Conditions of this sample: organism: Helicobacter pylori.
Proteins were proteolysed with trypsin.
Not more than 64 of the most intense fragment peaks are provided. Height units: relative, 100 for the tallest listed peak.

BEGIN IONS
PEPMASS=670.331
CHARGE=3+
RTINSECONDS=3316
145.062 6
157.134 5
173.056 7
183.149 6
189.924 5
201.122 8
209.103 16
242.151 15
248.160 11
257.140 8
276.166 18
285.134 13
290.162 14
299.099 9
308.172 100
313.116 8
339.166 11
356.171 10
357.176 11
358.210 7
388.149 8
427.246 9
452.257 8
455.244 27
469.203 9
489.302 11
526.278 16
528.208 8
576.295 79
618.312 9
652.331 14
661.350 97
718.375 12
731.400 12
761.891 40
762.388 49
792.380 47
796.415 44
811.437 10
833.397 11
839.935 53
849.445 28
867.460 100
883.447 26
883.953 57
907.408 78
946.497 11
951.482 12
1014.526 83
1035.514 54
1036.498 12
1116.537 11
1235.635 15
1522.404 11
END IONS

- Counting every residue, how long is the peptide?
  Residues: 20.

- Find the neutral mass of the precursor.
  From (m/z − 1.00728) × 3 we get 2007.971 Da.

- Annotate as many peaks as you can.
  276.17 is y2; 792.38 is y7; 907.41 is y8; 1035.51 is y9; 1235.64 is y11; 618.31 is y11²⁺; 718.38 is y13²⁺; 761.89 is y14²⁺; 811.44 is y15²⁺; 839.94 is y16²⁺; 883.45 is y17²⁺; 173.06 is b2; 388.15 is b5; 313.12 is b4-H2O; 469.20 is b6-H2O; 145.06 is a2; 762.39 is y14²⁺ 13C

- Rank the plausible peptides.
  GDASGVSSLSIKN(+0.98)TATNETR [highly likely, 95%]